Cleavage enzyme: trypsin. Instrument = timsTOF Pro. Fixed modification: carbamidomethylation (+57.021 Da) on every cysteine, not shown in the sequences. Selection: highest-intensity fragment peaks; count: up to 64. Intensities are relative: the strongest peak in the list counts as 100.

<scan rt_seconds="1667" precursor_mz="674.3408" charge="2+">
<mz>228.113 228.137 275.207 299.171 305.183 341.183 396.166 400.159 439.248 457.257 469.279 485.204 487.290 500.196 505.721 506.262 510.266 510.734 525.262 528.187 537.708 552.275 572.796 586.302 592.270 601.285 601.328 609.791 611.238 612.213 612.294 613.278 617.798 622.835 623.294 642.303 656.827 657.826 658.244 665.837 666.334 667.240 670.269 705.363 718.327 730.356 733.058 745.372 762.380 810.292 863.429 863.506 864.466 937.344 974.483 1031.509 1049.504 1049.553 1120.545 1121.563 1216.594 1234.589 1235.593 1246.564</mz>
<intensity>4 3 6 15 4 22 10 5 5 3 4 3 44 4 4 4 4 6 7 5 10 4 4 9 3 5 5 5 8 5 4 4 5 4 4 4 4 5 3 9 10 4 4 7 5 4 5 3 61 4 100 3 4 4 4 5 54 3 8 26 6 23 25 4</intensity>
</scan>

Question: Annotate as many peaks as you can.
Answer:
275.207	y2 +KK
487.290	y4 +PD
705.363	y6 +SM
762.380	y7 +G
863.429	y8 +T
1049.504	y9 +W
525.262	y9 2+
1120.545	y10 +A
1234.589	y11 +N
617.798	y11 2+
228.137	b2 +IN
299.171	b3 +A
586.302	b5 +WT
730.356	b7 +GS
601.285	b11 2+
469.279	y4-H2O
1031.509	y9-H2O
1216.594	y11-H2O
665.837	p-NH3 2+
341.183	int(PDK)
666.334	p-NH3 2+ M+1
1235.593	y11 M+1

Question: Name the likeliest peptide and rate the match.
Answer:
* INAWTGSMPDKK, probability 99%

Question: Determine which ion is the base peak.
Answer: Ion y8 is the peak at m/z 863.429: the last 8 residues (TGSMPDKK), charge 1+.

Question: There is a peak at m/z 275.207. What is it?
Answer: m/z 275.207 = y2; the last 2 residues (KK), charge 1+.

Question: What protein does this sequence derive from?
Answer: Ependymin-1-like (epd, A0A8D0ARR3, Sander lucioperca), residues 133 to 144.

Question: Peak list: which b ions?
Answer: b2, b3, b5, b7 and b11.